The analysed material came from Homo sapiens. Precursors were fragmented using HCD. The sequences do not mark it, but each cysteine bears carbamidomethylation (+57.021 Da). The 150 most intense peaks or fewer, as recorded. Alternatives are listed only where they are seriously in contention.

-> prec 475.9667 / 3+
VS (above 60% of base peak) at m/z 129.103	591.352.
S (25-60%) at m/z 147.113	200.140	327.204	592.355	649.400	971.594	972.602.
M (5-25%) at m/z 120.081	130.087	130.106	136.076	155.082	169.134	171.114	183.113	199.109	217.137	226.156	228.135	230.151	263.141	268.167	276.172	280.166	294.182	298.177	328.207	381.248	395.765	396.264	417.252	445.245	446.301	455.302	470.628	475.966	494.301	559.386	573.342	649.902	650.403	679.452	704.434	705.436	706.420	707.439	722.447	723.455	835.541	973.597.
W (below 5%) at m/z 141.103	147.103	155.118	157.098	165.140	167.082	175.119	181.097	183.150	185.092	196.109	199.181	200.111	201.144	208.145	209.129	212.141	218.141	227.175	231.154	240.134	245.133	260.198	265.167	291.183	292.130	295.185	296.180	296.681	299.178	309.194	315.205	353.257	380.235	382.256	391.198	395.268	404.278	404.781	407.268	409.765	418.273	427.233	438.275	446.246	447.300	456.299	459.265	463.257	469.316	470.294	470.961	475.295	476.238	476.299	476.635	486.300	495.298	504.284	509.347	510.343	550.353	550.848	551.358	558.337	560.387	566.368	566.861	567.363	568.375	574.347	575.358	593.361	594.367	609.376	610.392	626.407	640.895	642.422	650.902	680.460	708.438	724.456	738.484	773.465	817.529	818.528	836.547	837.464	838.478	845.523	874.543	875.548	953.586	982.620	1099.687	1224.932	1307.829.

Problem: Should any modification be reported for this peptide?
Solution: No modifications to list.

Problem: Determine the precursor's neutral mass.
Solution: 1424.878 Da [(m/z − 1.00728) × 3].

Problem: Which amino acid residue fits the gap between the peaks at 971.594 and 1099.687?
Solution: The gap amounts to 128.093; the matching residue is lysine (K) at residue mass 128.095.

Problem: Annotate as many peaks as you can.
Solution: 147.113 [y1] | 294.182 [y2] | 407.268 [y3] | 494.301 [y4] | 591.352 [y5] | 296.180 [y5²⁺] | 704.434 [y6] | 817.529 [y7] | 874.543 [y8] | 971.594 [y9] | 486.300 [y9²⁺] | 1099.687 [y10] | 550.353 [y10²⁺] | 649.400 [y12²⁺] | 226.156 [b2] | 327.204 [b3] | 455.302 [b4] | 609.376 [b6] | 722.447 [b7] | 835.541 [b8] | 418.273 [b8²⁺] | 566.861 [b11²⁺] | 129.103 [y1-H2O] | 130.087 [y1-NH3] | 276.172 [y2-H2O] | 573.342 [y5-H2O] | 953.586 [y9-H2O] | 640.895 [y12-NH3²⁺] | 208.145 [b2-H2O] | 209.129 [b2-NH3] | 309.194 [b3-H2O] | 438.275 [b4-NH3] | 268.167 [b5-NH3²⁺] | 409.765 [b8-NH3²⁺] | 470.294 [precursor-NH3³⁺] | 475.966 [precursor³⁺] | 155.082 [internal PG] | 157.098 [internal PS-CO] | 167.082 [internal PS-H2O] | 171.114 [internal GL] | 181.097 [internal PT-H2O] | 185.092 [internal PS] | 199.109 [internal PT] | 199.181 [internal LL-CO] | 212.141 [internal TK-H2O] | 227.175 [internal LL] | 230.151 [internal TK] | 280.166 [internal LPS-H2O] | 298.177 [internal LPS] | 381.248 [internal PGLL] | 396.264 [internal KPGL] | 445.245 [internal PSLF] | 594.367 [internal PTKPGL] | 120.081 [imm F] | 130.106 [y1-H2O iso1] | 200.111 [internal PT iso1] | 231.154 [internal TK iso1] | 295.185 [y2 iso1] | 296.681 [y5²⁺ iso1] | 299.178 [internal LPS iso1] | 328.207 [b3 iso1] | 446.246 [internal PSLF iso1] | 470.628 [precursor-NH3³⁺ iso1] | 470.961 [precursor-NH3³⁺ iso2] | 476.299 [precursor³⁺ iso1] | 476.635 [precursor³⁺ iso2] | 567.363 [b11²⁺ iso1] | 574.347 [y5-H2O iso1] | 592.355 [y5 iso1] | 593.361 [y5 iso2] | 649.902 [y12²⁺ iso1] | 650.403 [y12²⁺ iso2] | 650.902 [y12²⁺ iso3] | 705.436 [y6 iso1] | 723.455 [b7 iso1] | 724.456 [b7 iso2] | 818.528 [y7 iso1] | 836.547 [b8 iso1] | 875.548 [y8 iso1] | 972.602 [y9 iso1] | 973.597 [y9 iso2]

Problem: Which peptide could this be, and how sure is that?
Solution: KPTKPGLLPSLFK
Confidence: 99%

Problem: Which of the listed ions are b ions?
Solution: b2, b3, b4, b6, b7, b8 and b11.